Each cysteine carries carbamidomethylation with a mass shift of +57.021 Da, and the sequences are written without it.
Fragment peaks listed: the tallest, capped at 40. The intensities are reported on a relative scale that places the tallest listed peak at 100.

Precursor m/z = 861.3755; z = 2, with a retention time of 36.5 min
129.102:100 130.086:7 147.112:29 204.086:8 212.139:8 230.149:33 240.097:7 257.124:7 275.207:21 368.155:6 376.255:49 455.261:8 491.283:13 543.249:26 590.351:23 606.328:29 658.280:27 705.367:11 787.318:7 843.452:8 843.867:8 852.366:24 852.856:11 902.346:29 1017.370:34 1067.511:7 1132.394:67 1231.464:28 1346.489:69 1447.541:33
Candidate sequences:
#1 RAAEDDEDDDVDTKK | almost certain, 99%
Explained intensity: 88%; Bond coverage: 10 of 14; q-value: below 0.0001; Precursor neutral mass: 1720.736 Da
Assignments: y1-H2O 129.102 | y1-NH3 130.086 | y1 147.112 | TK-H2O internal 212.139 | TK internal 230.149 | y2 275.207 | y3 376.255 | y4 491.283 | b5 543.249 | y5 590.351 | b6 658.280 | y6 705.367 | b7 787.318 | prec-H2O 2+ 852.366 | prec-NH3 2+ 852.856 | b8 902.346 | b9 1017.370 | b10 1132.394 | b11 1231.464 | b12 1346.489 | b13 1447.541

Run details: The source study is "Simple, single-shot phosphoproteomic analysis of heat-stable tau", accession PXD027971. Organisms in this study: Macaca mulatta and Rattus norvegicus. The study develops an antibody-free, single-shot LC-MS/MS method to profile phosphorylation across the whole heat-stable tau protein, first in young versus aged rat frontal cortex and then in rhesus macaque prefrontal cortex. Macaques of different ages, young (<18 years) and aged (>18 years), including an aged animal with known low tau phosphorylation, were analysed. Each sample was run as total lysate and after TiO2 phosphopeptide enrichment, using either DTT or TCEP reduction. The sample: material: dorsolateral prefrontal cortex; time: 28.6 years of age; age group: aged; extract: heat-stable fraction, total lysate (unenriched). The protein sample was treated with trypsin for digestion. Acquired on Q Exactive.